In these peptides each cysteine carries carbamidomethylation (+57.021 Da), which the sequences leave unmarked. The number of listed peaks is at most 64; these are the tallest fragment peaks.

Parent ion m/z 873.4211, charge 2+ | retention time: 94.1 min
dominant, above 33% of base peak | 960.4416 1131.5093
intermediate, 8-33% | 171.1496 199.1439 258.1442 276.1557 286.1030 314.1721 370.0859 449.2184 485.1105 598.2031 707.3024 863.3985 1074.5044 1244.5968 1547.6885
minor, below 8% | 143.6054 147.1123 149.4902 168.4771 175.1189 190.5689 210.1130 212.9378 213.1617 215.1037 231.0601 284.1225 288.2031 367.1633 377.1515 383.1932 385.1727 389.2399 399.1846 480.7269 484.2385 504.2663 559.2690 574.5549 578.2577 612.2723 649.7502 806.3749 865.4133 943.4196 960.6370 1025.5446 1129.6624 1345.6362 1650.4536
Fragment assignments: none made
Sequences that fit: no confident match

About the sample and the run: The sample: organism: Bdellovibrio bacteriovorus; material: cells; extract: whole cell extract; method: Q Exactive, HCD, 120 min gradient. Enzymatic digestion was performed using trypsin. Precursor fragmentation: HCD.